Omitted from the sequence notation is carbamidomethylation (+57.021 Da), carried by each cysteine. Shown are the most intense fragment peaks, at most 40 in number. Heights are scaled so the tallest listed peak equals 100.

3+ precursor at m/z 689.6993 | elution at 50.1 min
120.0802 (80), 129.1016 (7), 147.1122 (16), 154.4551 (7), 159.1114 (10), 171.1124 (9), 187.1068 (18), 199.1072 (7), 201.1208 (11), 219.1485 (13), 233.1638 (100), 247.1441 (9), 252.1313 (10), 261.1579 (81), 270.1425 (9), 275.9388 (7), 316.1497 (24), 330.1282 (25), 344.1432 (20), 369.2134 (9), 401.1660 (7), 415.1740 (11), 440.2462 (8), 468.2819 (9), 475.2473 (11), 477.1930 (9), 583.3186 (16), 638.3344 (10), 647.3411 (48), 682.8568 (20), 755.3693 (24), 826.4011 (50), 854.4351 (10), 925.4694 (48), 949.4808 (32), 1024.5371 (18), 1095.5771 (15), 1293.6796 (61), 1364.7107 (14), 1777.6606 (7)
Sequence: LFVDDIAPTAVVAGDHDALK
Posterior probability: 99%
Modified residues: none | Calculated mass: 2066.0684 Da | Cleavages seen: 12 of 19 | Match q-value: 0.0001 | Source protein: Nuclear pore complex protein Nup98-Nup96 (npp-10, G5EEH9) | Residues whose order the peaks leave open: L1-F2, D5-I6, P8-T9, G14-D15, H16-L19
Peak labels:
120.0802: Imm-F
129.1016: y1-H2O
147.1122: y1
171.1124: int AV
199.1072: int PT
219.1485: int FV-CO
233.1638: a2
247.1441: int FV
252.1313: int APT-H2O
261.1579: b2
270.1425: int APT
330.1282: int VDD
344.1432: int DDI
369.2134: int PTAV
468.2819: int PTAVV
475.2473: b4
477.1930: int FVDD
583.3186: y5
638.3344: y13-H2O^2+
647.3411: y13^2+
682.8568: y14^2+
755.3693: y7
826.4011: y8
854.4351: y17^2+
925.4694: y9
1024.5371: y10
1095.5771: y11
1293.6796: y13
1364.7107: y14

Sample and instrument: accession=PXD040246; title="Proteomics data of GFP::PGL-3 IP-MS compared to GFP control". This one is from Caenorhabditis elegans. Recorded for this sample: material: embryos; treatment: heat stress (26 °C); extract: GFP-Trap immunoprecipitation. Digestion: trypsin. Fragment spectra were generated by HCD and measured on Orbitrap Exploris 480.